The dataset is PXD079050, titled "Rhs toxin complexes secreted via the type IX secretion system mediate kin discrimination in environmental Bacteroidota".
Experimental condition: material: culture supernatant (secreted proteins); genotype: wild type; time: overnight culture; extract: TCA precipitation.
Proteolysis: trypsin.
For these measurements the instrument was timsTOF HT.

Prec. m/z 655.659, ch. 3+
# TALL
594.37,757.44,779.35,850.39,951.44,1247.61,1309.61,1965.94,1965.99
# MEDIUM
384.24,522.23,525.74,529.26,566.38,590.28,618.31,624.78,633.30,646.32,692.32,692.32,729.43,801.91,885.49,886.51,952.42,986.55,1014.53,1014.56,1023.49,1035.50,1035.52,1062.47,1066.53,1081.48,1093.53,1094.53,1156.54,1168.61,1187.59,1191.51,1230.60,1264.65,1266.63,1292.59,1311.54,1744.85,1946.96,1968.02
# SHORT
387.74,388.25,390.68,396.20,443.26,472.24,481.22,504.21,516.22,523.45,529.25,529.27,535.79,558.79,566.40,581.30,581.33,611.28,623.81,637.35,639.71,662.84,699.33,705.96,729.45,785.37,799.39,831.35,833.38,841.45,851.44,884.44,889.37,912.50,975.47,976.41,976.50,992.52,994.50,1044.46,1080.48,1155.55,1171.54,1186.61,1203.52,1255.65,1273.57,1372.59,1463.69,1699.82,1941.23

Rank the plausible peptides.
LRNPIYQETASYGHMGK
Assignment confidence: firm
Also possible: none in contention

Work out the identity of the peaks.
384.24: b3, 472.24: y4, 529.26: y5, 566.38: a5, 594.37: b5, 692.32: y6, 757.44: b6, 779.35: y7, 850.39: y8, 885.49: b7, 951.44: y9, 986.55: a8, 1014.53: b8, 1062.47: y10-H2O, 1080.48: y10, 1168.61: b10-H2O, 1186.61: b10, 1191.51: y11-NH3, 1255.65: b11-H2O, 1744.85: b15-NH3

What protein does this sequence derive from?
S-adenosylmethionine synthase (metK, A0A3M7LEA7), residues 368 to 384.

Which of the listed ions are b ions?
b3, b5, b6, b7, b8 and b10.

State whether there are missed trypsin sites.
1 found, after R2.

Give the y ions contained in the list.
y4, y5, y6, y7, y8, y9 and y10.